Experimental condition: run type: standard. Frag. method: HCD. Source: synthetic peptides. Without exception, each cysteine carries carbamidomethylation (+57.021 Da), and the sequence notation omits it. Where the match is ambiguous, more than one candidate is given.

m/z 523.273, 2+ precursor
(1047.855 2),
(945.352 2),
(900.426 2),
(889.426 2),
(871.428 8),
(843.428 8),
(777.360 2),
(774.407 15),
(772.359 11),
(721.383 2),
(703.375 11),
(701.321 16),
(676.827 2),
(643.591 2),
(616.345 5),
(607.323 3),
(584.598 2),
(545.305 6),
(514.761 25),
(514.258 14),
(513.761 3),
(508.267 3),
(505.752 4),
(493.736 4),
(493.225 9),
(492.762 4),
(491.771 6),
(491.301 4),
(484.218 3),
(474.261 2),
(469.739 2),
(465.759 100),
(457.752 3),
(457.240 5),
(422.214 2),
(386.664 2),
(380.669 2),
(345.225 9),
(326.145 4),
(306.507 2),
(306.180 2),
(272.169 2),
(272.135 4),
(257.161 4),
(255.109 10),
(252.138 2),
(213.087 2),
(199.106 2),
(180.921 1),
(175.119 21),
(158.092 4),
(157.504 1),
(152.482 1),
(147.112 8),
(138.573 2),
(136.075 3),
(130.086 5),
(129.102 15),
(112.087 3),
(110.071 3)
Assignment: DRASAAEAVR
Confidence: 99%
Alternatives: -
Elemental formula: C41H72N16O16
Calculated mass: 1044.5312 Da
Matched intensity: 66%
Bonds covered: 8 of 9
Fragment ions: [(112.087, "imm(R-NH3)"), (158.092, "y1-NH3"), (175.119, "y1"), (255.109, "b2-NH3"), (257.161, "y2-NH3"), (272.135, "b2"), (326.145, "b3-NH3"), (345.225, "y3"), (457.240, "y4-NH3"), (465.759, "y9++"), (484.218, "b5-NH3"), (514.761, "precursor-NH3++"), (545.305, "y5"), (616.345, "y6"), (701.321, "b7"), (703.375, "y7"), (772.359, "b8"), (774.407, "y8"), (843.428, "a9"), (871.428, "b9")]